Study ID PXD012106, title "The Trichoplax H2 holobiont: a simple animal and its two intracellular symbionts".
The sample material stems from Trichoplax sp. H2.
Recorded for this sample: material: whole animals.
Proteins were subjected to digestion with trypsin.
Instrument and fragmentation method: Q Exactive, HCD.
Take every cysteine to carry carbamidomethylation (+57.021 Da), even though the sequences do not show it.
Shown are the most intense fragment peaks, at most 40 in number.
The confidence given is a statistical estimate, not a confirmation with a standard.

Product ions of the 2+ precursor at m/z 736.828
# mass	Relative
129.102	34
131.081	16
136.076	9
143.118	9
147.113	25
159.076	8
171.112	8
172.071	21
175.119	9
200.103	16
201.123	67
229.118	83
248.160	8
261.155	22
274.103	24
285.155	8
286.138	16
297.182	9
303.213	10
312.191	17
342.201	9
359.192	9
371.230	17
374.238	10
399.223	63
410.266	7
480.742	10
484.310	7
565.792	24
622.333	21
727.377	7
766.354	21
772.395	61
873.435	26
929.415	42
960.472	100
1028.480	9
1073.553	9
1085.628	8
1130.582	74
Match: ADGNSVYTCMLNK
Chance of being right: 99%
Elemental formula: C60H97N17O22S2
Explained intensity: 19%
Cleavages seen: 6 of 12
From protein: Sarcosine dehydrogenase, mitochondrial (TRIADDRAFT_53512, B3RPF1)
Precursor neutral mass: 1471.641 Da
Ions assigned: 929.415 [y7]; 129.102 [y1-H2O]; 147.113 [y1]; 261.155 [y2]; 766.354 [y6]; 374.238 [y3]; 1028.480 [y8]; 136.076 [Y immonium]; 159.076 [a2]